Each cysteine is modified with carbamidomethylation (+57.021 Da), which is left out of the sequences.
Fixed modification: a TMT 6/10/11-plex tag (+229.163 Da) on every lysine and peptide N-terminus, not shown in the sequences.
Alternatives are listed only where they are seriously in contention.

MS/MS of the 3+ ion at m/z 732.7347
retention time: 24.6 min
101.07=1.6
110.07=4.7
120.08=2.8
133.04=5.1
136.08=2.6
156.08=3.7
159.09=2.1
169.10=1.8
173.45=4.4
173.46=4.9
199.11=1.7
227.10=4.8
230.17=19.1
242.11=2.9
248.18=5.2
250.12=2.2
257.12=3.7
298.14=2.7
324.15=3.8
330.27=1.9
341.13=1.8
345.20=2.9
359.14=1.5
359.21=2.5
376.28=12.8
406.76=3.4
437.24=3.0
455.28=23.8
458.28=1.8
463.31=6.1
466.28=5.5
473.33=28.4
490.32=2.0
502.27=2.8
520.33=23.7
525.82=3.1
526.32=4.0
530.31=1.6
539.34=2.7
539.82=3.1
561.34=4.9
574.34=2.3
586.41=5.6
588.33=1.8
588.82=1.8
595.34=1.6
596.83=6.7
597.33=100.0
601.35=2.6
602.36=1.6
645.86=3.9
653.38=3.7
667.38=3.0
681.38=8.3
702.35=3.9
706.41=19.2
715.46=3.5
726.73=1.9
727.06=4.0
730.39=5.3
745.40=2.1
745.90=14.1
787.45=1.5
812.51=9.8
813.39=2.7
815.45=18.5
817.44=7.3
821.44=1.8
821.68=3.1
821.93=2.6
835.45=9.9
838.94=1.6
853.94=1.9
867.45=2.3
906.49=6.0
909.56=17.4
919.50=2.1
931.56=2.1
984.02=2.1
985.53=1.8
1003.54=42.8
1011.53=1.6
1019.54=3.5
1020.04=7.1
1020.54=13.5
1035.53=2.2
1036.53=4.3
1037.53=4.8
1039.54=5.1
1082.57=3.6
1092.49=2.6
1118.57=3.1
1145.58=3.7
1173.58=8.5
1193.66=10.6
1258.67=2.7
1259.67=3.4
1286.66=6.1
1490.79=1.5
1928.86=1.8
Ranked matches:
1) EKTNFDPAEWGSK - 99%
Modified residues: only the fixed ones; Elemental formula: C91[13C]12H157N20[15N]3O29; Calculated monoisotopic mass: 2195.1831 Da; Bond coverage: 10 of 12; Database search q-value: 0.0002; Protein: Sperm surface protein Sp17 (SPA17, Q15506); Protein's organism: Homo sapiens; Precursor neutral mass: 2195.182 Da
Annotated peaks: y1 = 376.28 | y2 = 463.31 | y3 = 520.33 | y4 = 706.41 | y5 = 835.45 | y6 = 906.49 | y7 = 1003.54 | y7++ = 502.27 | y8 = 1118.57 | y12++ = 919.50 | b1 = 359.21 | b4 = 931.56 | b4++ = 466.28 | b5++ = 539.82 | b6 = 1193.66 | b6++ = 597.33 | b7++ = 645.86 | b8++ = 681.38 | b9 = 1490.79 | b9++ = 745.90 | b10++ = 838.94 | b11++ = 867.45 | y4-NH3++ = 345.20 | y5-H2O = 817.44 | y7-H2O = 985.53 | b6-H2O++ = 588.33 | b6-NH3++ = 588.82 | prec-H2O+++ = 726.73 | prec-NH3+++ = 727.06 | PA internal = 169.10 | PAE internal = 298.14 | imm F = 120.08 | imm W = 159.09 | intact tag = 230.17

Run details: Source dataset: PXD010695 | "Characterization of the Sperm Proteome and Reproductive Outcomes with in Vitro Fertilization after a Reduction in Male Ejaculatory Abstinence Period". The sample comes from Homo sapiens. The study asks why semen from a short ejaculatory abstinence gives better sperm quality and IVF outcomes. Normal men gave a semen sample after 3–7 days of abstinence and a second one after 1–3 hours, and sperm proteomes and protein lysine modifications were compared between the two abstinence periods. Recorded for this sample: material: sperm from semen; clinical group: normal. Proteins were proteolysed with trypsin. Fragmentation: HCD; instrument: Orbitrap Fusion.